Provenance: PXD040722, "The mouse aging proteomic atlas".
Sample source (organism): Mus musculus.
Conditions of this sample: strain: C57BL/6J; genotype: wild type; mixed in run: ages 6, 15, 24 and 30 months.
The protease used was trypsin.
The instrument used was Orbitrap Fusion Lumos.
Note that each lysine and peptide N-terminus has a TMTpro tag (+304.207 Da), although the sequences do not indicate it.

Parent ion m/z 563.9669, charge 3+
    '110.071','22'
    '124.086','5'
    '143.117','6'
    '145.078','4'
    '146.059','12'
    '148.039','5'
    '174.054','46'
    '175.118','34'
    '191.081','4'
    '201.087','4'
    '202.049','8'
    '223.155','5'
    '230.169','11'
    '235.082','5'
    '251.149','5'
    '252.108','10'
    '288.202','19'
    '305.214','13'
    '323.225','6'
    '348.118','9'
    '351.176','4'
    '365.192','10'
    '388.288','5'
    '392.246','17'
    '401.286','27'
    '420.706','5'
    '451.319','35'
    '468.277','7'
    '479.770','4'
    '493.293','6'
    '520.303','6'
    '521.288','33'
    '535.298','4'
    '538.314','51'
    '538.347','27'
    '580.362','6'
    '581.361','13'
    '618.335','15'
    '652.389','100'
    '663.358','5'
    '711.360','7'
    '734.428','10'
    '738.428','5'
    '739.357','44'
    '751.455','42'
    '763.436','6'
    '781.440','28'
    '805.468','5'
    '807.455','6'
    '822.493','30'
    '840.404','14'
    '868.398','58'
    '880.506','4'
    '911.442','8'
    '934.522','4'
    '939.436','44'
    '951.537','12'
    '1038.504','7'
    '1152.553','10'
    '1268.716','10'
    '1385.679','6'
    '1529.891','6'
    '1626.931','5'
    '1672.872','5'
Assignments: y1+ +R = 175.12, y2+ +L = 288.20, y3+ +L = 401.29, y4+ +H = 538.35, y5+ +N = 652.39, y6+ +V = 751.46, y7+ +A = 822.49, y8+ +E = 951.54, b1+ +S = 392.25, b2+ +E = 521.29, b3+ +W(diox) = 739.36, b4+ +E = 868.40, b5+ +A = 939.44, b6+ +V = 1038.50, b7+ +N = 1152.55, y6-NH3+ = 734.43, y7-NH3+ = 805.47, a2+ = 493.29, a3+ = 711.36, a4+ = 840.40, a5+ = 911.44, int EA = 201.09, int HL-CO = 223.16, int HL = 251.15, int NH = 252.11, int EW(diox) = 348.12, int VNH = 351.18, int NHL = 365.19, imm. H = 110.07, cleaved tag = 305.21
Interpretation: SEW(diox)EAVNHLLR (highly likely, 90%)
Mods: dioxidation on W3 | Molecular formula: C68[13C]7H117N19[15N]2O23 | Calculated monoisotopic mass: 1688.8807 Da | Cleavages seen: 10 of 10 | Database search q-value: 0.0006 | Protein: Dystrophin (Dmd, P11531) | Species: Mus musculus